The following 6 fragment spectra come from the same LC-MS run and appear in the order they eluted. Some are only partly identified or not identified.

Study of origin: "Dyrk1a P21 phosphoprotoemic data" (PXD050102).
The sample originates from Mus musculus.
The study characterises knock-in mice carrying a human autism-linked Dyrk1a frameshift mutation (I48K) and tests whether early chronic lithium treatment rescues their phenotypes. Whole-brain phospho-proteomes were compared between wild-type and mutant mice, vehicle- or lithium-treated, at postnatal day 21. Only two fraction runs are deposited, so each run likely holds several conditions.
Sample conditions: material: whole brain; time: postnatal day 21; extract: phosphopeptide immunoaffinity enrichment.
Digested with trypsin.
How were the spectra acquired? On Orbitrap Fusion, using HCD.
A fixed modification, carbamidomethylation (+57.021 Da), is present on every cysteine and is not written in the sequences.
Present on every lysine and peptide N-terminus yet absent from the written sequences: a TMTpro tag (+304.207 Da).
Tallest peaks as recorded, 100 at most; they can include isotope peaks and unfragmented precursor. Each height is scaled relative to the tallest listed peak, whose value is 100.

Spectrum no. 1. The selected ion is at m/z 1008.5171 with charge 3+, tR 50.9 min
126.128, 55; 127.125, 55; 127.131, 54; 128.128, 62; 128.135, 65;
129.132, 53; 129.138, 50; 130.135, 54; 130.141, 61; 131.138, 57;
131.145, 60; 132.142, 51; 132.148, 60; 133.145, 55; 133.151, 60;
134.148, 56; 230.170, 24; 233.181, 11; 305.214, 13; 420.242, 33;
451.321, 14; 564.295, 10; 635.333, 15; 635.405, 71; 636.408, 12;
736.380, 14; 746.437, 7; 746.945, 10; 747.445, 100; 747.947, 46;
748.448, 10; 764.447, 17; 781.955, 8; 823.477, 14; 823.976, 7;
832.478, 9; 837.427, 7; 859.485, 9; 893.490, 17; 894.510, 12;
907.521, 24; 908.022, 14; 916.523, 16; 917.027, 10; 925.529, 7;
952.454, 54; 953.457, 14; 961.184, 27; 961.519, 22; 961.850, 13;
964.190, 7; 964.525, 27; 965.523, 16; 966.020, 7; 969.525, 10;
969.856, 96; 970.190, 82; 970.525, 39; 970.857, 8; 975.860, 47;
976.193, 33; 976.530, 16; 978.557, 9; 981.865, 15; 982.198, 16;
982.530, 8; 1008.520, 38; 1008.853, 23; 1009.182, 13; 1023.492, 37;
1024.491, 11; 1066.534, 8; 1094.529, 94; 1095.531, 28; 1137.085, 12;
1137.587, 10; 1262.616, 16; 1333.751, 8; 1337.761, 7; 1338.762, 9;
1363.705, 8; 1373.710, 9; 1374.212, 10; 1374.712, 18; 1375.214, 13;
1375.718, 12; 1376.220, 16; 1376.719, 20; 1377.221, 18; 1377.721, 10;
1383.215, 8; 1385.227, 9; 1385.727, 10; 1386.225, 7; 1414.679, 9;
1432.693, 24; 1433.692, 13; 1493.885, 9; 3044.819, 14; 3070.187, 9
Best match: DGSATTDAAPATS(+79.97)PKAEEPSK, 99%
Mods: phosphorylation on S13
Identified fragments: 126.13: reporter | 127.13: reporter | 127.13: reporter | 128.13: reporter | 128.14: reporter | 129.13: reporter | 129.14: reporter | 130.14: reporter | 130.14: reporter | 131.14: reporter | 131.15: reporter | 132.14: reporter | 132.15: reporter | 133.15: reporter | 133.15: reporter | 134.15: reporter | 305.21: cleaved tag | 420.24: b1 | 451.32: y1 | 564.30: b3 | 635.33: b4 | 635.41: y3 | 636.41: y3 iso1 | 736.38: b5 | 746.44: y4-18 | 747.45: y8^2 | 747.95: y8^2 iso1 | 748.45: y8^2 iso2 | 764.45: y4 | 781.96: y9-98^2 | 832.48: y10-98^2 | 837.43: b6 | 859.49: int PKAEE | 893.49: y5 | 916.52: y12-98^2 | 917.03: y12-98^2 iso1 | 952.45: b7 | 953.46: b7 iso1 | 964.53: y6 | 965.52: y6 iso1 | 975.86: p-98^3 | 976.19: p-98^3 iso1 | 976.53: p-98^3 iso2 | 1008.52: p^3 | 1008.85: p^3 iso1 | 1009.18: p^3 iso2 | 1023.49: b8 | 1024.49: b8 iso1 | 1066.53: a9 | 1094.53: b9 | 1095.53: b9 iso1 | 1262.62: b11 | 1432.69: b13-98 | 1433.69: b13-98 iso1 | 1493.89: y8

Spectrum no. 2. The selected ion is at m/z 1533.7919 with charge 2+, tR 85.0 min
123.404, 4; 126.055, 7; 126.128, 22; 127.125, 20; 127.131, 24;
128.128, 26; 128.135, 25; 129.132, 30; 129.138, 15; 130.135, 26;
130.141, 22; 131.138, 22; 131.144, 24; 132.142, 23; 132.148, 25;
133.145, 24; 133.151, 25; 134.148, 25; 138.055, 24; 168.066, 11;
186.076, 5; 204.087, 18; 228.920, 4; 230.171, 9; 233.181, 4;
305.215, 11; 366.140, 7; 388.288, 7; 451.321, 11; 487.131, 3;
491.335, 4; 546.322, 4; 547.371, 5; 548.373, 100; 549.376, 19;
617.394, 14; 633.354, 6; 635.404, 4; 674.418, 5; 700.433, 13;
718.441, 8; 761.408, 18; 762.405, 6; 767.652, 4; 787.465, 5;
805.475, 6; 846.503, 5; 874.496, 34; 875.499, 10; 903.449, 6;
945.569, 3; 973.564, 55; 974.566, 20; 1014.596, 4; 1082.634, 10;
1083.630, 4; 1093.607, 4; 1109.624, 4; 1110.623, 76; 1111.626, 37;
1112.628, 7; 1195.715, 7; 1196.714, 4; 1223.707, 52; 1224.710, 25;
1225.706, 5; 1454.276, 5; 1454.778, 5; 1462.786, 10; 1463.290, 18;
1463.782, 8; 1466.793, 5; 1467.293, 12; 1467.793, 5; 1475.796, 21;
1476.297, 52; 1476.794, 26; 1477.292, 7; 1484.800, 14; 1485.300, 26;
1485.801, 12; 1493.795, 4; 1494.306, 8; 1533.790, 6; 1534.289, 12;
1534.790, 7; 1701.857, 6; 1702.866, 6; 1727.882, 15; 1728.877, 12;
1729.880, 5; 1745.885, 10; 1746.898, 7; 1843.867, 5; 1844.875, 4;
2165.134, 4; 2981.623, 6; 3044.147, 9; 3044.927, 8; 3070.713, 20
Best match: PGSSQLVHIPEETQENISTS(+79.97)PK, 95%
Mods: phosphorylation on S20
Identified fragments: 126.13: reporter | 127.13: reporter | 127.13: reporter | 128.13: reporter | 128.14: reporter | 129.13: reporter | 129.14: reporter | 130.14: reporter | 130.14: reporter | 131.14: reporter | 131.14: reporter | 132.14: reporter | 132.15: reporter | 133.15: reporter | 133.15: reporter | 134.15: reporter | 305.22: cleaved tag | 451.32: y1 | 546.32: b3 | 548.37: y2 | 549.38: y2 iso1 | 617.39: y3-98 | 633.35: b4 | 718.44: y4-98 | 761.41: b5 | 762.41: b5 iso1 | 805.48: y5-98 | 846.50: a6 | 874.50: b6 | 875.50: b6 iso1 | 903.45: y5 | 945.57: a7 | 973.56: b7 | 974.57: b7 iso1 | 1082.63: a8 | 1083.63: a8 iso1 | 1093.61: b8-17 | 1110.62: b8 | 1111.63: b8 iso1 | 1112.63: b8 iso2 | 1195.72: a9 | 1196.71: a9 iso1 | 1223.71: b9 | 1224.71: b9 iso1 | 1225.71: b9 iso2 | 1484.80: p-98^2 | 1485.30: p-98^2 iso1 | 1485.80: p-98^2 iso2 | 1533.79: p^2 | 1534.29: p^2 iso1 | 1534.79: p^2 iso2 | 1745.89: y13-98 | 1746.90: y13-98 iso1 | 1843.87: y13 | 1844.88: y13 iso1

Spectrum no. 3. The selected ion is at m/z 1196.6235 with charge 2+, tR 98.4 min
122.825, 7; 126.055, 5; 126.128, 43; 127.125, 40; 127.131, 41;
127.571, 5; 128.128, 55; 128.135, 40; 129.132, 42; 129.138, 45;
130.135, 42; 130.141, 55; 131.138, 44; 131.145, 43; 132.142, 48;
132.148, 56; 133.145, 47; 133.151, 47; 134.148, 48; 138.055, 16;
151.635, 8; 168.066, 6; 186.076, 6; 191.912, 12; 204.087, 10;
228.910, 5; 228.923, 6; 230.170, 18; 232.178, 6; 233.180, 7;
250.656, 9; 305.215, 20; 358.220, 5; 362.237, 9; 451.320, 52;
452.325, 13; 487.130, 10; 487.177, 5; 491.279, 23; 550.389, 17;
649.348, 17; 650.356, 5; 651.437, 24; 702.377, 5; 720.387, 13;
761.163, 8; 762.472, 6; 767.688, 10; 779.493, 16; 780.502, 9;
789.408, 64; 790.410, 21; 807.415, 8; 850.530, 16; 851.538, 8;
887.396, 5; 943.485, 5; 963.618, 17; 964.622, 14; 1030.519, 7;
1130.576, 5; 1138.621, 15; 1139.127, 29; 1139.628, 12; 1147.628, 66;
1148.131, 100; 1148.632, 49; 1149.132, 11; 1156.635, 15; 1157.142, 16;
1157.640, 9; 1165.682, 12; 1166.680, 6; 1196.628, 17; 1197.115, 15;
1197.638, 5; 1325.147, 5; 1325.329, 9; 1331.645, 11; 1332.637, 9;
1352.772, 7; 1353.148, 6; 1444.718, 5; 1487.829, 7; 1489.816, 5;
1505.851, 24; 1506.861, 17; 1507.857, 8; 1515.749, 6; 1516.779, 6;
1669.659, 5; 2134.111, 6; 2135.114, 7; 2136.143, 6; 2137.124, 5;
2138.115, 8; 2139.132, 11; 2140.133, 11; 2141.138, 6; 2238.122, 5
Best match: GQ(+0.98)GT(+79.97)ASPGSVSDLAQTVK, 90%
Mods: deamidation on Q2 and phosphorylation on T4
Identified fragments: 126.13: reporter | 127.13: reporter | 127.13: reporter | 128.13: reporter | 128.14: reporter | 129.13: reporter | 129.14: reporter | 130.14: reporter | 130.14: reporter | 131.14: reporter | 131.15: reporter | 132.14: reporter | 132.15: reporter | 133.15: reporter | 133.15: reporter | 134.15: reporter | 305.22: cleaved tag | 362.24: b1 | 451.32: y1 | 452.33: y1 iso1 | 491.28: b2 | 550.39: y2 | 651.44: y3 | 702.38: b5-98 | 762.47: y4-17 | 779.49: y4 | 780.50: y4 iso1 | 789.41: b6-98 | 790.41: b6-98 iso1 | 850.53: y5 | 851.54: y5 iso1 | 943.49: b8-98 | 963.62: y6 | 964.62: y6 iso1 | 1030.52: b9-98 | 1147.63: p-98^2 | 1148.13: p-98^2 iso1 | 1148.63: p-98^2 iso2 | 1149.13: p-98^2 iso3 | 1165.68: y8 | 1166.68: y8 iso1 | 1331.65: b12-98 | 1332.64: b12-98 iso1 | 1444.72: b13-98 | 1487.83: y12-18 | 1505.85: y12 | 1506.86: y12 iso1 | 1507.86: y12 iso2

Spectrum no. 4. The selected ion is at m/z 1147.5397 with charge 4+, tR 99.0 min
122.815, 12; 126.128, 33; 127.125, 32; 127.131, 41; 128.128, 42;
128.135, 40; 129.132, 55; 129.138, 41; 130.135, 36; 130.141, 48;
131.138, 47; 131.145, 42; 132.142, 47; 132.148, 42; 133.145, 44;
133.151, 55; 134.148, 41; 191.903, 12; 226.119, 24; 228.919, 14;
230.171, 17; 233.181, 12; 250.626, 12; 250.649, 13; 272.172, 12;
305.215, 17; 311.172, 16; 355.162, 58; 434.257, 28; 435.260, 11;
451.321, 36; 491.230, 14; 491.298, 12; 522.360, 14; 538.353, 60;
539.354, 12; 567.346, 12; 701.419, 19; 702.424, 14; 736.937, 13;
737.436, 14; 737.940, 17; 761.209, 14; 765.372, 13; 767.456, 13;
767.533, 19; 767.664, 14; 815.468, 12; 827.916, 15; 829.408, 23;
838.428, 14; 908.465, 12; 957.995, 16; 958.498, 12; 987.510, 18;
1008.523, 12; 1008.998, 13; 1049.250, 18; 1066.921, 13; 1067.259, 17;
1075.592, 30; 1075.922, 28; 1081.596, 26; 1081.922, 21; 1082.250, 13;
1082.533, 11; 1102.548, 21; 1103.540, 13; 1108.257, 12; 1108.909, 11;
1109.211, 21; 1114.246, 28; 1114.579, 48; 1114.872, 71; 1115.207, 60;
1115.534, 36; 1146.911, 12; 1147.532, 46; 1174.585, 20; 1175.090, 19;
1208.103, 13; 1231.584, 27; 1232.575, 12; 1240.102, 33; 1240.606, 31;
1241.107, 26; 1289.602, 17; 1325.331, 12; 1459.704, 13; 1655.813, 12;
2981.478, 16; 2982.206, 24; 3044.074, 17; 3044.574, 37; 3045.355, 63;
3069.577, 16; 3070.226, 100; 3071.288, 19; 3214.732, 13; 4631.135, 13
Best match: YVS(+79.97)SDGTEKEEVTM(+15.99)QGMPQEPVNIEDGDNYSK picked at isotope +2, 65%; else YVS(+79.97)SDGTEKEEVTMQGM(+15.99)PQEPVNIEDGDNYSK picked at isotope +2, 10%; else YVS(+79.97)SDGTEKEEVTMQGM(+15.99)PQ(+0.98)EPVNIEDGDNYSK picked at isotope +1, 10%; else YVSS(+79.97)DGTEKEEVTMQGM(+15.99)PQEPVNIEDGDNYSK picked at isotope +2, 5%
Identified fragments for the first candidate: 126.13: reporter | 127.13: reporter | 127.13: reporter | 128.13: reporter | 128.14: reporter | 129.13: reporter | 129.14: reporter | 130.14: reporter | 130.14: reporter | 131.14: reporter | 131.15: reporter | 132.14: reporter | 132.15: reporter | 133.15: reporter | 133.15: reporter | 134.15: reporter | 305.22: cleaved tag | 311.17: int PVN | 355.16: int PQE | 451.32: y1 | 538.35: y2 | 539.35: y2 iso1 | 567.35: b2 | 701.42: y3 | 702.42: y3 iso1 | 815.47: y4 | 827.92: y12^2 | 838.43: b5-98 | 908.47: b11-98^2 | 958.00: b12-98^2 | 958.50: b12-98^2 iso1 | 987.51: y6 | 1008.52: b13-98^2 | 1102.55: y7 | 1174.59: b16-98^2 | 1175.09: b16-98^2 iso1 | 1231.58: y8 | 1240.10: b17-98^2 | 1240.61: b17-98^2 iso1 | 1241.11: b17-98^2 iso2

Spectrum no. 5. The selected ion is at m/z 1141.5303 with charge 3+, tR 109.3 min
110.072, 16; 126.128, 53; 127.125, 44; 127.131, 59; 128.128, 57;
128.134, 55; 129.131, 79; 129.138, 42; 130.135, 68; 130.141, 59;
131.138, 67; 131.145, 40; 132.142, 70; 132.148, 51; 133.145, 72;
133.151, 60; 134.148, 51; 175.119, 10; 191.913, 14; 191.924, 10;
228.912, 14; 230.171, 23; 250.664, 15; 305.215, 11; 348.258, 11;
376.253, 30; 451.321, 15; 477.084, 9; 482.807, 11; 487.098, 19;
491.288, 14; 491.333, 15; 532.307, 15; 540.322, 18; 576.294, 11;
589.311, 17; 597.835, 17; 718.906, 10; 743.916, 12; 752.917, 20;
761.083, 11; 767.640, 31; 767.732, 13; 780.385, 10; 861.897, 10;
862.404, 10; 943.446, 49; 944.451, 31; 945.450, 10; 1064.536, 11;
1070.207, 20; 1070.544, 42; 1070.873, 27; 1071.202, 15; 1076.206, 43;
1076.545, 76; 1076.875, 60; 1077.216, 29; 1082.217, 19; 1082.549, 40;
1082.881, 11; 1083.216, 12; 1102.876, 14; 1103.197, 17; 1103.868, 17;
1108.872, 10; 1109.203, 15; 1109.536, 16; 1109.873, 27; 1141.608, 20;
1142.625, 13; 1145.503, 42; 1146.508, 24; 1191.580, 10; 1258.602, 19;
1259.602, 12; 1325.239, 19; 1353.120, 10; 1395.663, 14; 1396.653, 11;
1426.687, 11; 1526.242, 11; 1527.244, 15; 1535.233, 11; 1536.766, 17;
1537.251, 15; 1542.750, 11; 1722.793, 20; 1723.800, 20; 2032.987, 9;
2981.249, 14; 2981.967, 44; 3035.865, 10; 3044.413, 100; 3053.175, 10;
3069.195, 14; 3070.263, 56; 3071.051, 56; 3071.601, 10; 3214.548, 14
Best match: ASS(+79.97)KNDLQS(+79.97)PTEHISDYGFGGVMGR picked at isotope +1, 60%; else AS(+79.97)SKNDLQS(+79.97)PTEHISDYGFGGVMGR picked at isotope +1, 35%
The doubt is over which residue is modified.
Identified fragments for the first candidate: 110.07: H immonium | 126.13: reporter | 127.13: reporter | 127.13: reporter | 128.13: reporter | 128.13: reporter | 129.13: reporter | 129.14: reporter | 130.14: reporter | 130.14: reporter | 131.14: reporter | 131.15: reporter | 132.14: reporter | 132.15: reporter | 133.15: reporter | 133.15: reporter | 134.15: reporter | 175.12: y1 | 305.22: cleaved tag | 348.26: a1 | 376.25: b1 | 482.81: b4-98^2 | 532.31: b3-98 | 576.29: y6 | 780.39: y8 | 861.90: y16^2 | 862.40: y16^2 iso1 | 943.45: y9 | 944.45: y9 iso1 | 945.45: y9 iso2 | 1145.50: y11 | 1146.51: y11 iso1 | 1258.60: y12 | 1259.60: y12 iso1 | 1395.66: y13 | 1722.79: y16 | 1723.80: y16 iso1 | 2032.99: y19-98

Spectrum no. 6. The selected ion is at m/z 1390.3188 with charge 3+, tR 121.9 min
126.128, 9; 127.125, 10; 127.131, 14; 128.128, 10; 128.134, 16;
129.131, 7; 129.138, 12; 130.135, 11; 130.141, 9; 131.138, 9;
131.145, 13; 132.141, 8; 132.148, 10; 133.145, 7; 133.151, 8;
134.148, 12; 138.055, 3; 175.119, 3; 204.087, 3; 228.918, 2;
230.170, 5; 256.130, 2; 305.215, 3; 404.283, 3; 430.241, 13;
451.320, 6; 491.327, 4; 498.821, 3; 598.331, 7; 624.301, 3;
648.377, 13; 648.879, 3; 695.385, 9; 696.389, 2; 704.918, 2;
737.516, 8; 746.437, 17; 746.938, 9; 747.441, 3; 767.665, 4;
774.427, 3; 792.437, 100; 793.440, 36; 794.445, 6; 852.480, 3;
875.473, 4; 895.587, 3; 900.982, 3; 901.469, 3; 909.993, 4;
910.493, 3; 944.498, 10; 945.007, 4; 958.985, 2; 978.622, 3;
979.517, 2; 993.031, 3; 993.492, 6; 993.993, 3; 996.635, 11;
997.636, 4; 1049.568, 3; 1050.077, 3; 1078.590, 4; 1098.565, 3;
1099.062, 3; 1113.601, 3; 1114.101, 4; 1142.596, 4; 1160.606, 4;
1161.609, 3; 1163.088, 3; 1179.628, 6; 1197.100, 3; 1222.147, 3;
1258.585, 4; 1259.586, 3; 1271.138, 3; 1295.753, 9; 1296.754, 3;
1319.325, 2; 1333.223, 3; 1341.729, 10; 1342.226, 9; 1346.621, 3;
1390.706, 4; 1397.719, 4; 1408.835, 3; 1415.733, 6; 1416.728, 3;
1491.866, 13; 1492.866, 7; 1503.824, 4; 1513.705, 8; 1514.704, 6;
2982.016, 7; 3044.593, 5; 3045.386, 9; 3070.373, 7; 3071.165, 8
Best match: KGTTPSDLT(+79.97)PDDS(+79.97)PLQSFPASPTST(+79.97)PPPAPASR, 95%
Mods: phosphorylation on T9, phosphorylation on S13 and phosphorylation on T25
Identified fragments: 126.13: reporter | 127.13: reporter | 127.13: reporter | 128.13: reporter | 128.13: reporter | 129.13: reporter | 129.14: reporter | 130.14: reporter | 130.14: reporter | 131.14: reporter | 131.15: reporter | 132.14: reporter | 132.15: reporter | 133.15: reporter | 133.15: reporter | 134.15: reporter | 175.12: y1 | 256.13: int PAS | 305.22: cleaved tag | 430.24: y4 | 498.82: b4^2 | 598.33: y6 | 648.38: b7^2 | 648.88: b7^2 iso1 | 695.39: y7 | 696.39: y7 iso1 | 704.92: b8^2 | 737.52: b1 | 746.44: b9-98^2 | 746.94: b9-98^2 iso1 | 747.44: b9-98^2 iso2 | 774.43: y8-18 | 792.44: y8 | 793.44: y8 iso1 | 794.45: y8 iso2 | 852.48: b11-98^2 | 875.47: y9-98 | 895.59: b3 | 901.47: b11^2 | 909.99: b12-98^2 | 910.49: b12-98^2 iso1 | 958.99: b12^2 | 978.62: b4-18 | 993.49: b13-98^2 | 993.99: b13-98^2 iso1 | 996.64: b4 | 997.64: b4 iso1 | 1098.57: b15-98^2 | 1099.06: b15-98^2 iso1 | 1160.61: y12-98 | 1161.61: y12-98 iso1 | 1258.59: y12 | 1259.59: y12 iso1 | 1295.75: b7 | 1296.75: b7 iso1 | 1408.84: b8 | 1415.73: y15-98 | 1416.73: y15-98 iso1 | 1491.87: b9-98 | 1492.87: b9-98 iso1 | 1513.71: y15 | 1514.70: y15 iso1